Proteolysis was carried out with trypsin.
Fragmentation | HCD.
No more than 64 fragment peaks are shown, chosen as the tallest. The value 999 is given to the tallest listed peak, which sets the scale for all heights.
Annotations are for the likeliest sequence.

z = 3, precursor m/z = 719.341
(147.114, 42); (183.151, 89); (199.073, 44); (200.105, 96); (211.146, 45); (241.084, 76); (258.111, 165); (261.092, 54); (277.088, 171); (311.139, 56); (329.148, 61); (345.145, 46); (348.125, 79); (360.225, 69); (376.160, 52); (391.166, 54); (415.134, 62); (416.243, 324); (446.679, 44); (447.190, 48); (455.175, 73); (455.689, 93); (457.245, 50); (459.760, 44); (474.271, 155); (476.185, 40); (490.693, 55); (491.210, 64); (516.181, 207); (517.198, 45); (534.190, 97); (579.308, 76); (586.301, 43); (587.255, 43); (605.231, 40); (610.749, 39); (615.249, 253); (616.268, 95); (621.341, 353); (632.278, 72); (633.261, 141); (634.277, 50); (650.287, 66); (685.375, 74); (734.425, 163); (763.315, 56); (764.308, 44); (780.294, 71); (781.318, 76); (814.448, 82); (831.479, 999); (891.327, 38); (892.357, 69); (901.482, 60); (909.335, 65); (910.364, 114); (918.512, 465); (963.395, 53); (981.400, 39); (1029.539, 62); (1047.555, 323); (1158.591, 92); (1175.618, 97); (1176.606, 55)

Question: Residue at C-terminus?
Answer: K, that is, lysine.

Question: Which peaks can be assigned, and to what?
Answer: 147.114 -> y(1)+ +K | 360.225 -> y(3)+ +NV | 474.271 -> y(4)+ +N | 621.341 -> y(5)+ +F | 734.425 -> y(6)+ +L | 831.479 -> y(7)+ +P | 416.243 -> y(7)++ | 918.512 -> y(8)+ +S | 459.760 -> y(8)++ | 1047.555 -> y(9)+ +E | 1175.618 -> y(10)+ +Q | 650.287 -> b(6)+ | 910.364 -> b(8)+ +ME | 981.400 -> b(9)+ +A | 457.245 -> y(4)-NH3+ | 814.448 -> y(7)-NH3+ | 901.482 -> y(8)-NH3+ | 1029.539 -> y(9)-H2O+ | 1158.591 -> y(10)-NH3+ | 579.308 -> y(10)-H2O++ | 199.073 -> b(2)-NH3+ | 534.190 -> b(5)-NH3+ | 632.278 -> b(6)-H2O+ | 633.261 -> b(6)-NH3+ | 763.315 -> b(7)-H2O+ | 764.308 -> b(7)-NH3+ | 892.357 -> b(8)-H2O+ | 963.395 -> b(9)-H2O+ | 183.151 -> internal PL-CO | 200.105 -> internal AQ | 211.146 -> internal PL | 258.111 -> internal QE | 261.092 -> internal ME | 311.139 -> internal EAQ-H2O | 329.148 -> internal EAQ | 345.145 -> internal QES | 586.301 -> internal PLFNN | 685.375 -> internal PLFNNV

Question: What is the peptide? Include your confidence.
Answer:
1. QSSM(+15.99)TVMEAQESPLFNNVK (confident, 99%)

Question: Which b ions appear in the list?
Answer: b6, b8 and b9.

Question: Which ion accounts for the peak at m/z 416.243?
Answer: The ion at m/z 416.243 is y(7)++, corresponding to the last 7 residues (PLFNNVK), charge 2+.